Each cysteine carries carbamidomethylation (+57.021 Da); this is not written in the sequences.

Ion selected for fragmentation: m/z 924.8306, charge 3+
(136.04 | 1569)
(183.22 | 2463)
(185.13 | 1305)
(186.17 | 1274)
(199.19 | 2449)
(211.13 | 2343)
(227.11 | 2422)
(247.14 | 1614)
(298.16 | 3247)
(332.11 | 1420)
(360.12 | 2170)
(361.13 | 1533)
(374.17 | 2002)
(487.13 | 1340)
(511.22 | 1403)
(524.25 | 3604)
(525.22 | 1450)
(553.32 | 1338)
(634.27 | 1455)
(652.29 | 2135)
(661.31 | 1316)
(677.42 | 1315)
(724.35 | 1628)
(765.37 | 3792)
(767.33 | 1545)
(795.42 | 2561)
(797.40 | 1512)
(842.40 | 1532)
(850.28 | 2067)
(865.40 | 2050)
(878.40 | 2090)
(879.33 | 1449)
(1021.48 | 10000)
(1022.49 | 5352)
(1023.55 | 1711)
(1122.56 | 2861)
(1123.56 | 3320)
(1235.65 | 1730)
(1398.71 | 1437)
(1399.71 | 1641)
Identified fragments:
- 524.25: y4+
- 724.35: y6+
- 795.42: y7+
- 1021.48: y9+
- 511.22: y9++
- 1122.56: y10+
- 1235.65: y11+
- 1398.71: y12+
- 247.14: b2+
- 360.12: b3+
- 652.29: b5+
- 765.37: b6+
- 878.40: b7+
- 634.27: b5-H2O+
- 332.11: a3+
- 136.04: imm Y
- 525.22: y4+ isotope
- 879.33: b7+ isotope
- 1022.49: y9+ isotope
Interpretation: M[+15.9949]VIEYLLQGTPLYITPEASLYTLK
Match confidence: 0.99
Monoisotopic mass: 2771.4707 Da; Matched intensity: 56%; Bond coverage: 12 of 23; Taxon: Trichodesmium erythraeum; Residues whose order the peaks leave open: M1-V2, E4-Y5, Q8-L12, P16-E17, S19-L20, Y21-K24

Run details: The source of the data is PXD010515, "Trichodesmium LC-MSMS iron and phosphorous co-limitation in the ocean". Taxon: Trichodesmium erythraeum IMS101. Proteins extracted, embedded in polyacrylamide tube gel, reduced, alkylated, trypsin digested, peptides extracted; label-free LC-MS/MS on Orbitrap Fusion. Sample details: strain: IMS101. The proteins were cleaved with trypsin. Data were collected on Orbitrap Fusion. Low-resolution MS/MS; allow 0.5 m/z on fragment masses.